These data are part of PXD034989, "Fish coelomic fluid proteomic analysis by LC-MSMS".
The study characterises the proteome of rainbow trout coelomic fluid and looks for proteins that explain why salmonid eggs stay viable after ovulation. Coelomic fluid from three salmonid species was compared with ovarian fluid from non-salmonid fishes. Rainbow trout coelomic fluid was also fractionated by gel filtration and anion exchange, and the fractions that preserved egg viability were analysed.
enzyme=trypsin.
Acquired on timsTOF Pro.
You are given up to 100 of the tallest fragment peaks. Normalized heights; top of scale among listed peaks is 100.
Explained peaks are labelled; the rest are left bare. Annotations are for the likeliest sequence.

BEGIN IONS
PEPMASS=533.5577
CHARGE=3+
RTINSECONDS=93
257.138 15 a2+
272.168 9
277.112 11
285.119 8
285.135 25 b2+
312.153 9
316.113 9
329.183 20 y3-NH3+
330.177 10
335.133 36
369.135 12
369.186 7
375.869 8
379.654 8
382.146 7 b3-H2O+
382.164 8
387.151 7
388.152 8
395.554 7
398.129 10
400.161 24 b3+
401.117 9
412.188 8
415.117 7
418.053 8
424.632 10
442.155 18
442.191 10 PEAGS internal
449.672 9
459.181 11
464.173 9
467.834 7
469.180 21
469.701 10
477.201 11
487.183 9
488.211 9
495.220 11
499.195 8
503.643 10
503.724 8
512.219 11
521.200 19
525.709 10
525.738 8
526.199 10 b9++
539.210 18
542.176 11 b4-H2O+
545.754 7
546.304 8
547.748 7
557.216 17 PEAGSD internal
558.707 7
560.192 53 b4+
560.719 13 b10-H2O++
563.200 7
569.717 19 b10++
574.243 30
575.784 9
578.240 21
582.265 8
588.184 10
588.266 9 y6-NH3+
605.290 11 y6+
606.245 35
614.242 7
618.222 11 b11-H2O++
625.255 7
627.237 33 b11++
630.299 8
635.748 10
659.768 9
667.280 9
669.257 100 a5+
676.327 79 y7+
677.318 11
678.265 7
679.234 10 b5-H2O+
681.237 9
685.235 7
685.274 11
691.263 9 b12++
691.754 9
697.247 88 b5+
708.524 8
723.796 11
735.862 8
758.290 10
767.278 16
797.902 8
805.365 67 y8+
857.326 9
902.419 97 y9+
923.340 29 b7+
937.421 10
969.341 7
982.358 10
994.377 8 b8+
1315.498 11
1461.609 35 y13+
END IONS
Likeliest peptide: HFDC[Carbamidomethyl]HPEAGSDQAK 0.99
Mods: carbamidomethylation on C4
Elemental formula: C66H95N21O24S
Mass error: -4.2 ppm
Observed mass: 1597.651 Da
Order not fixed by the main ion series: A13-K14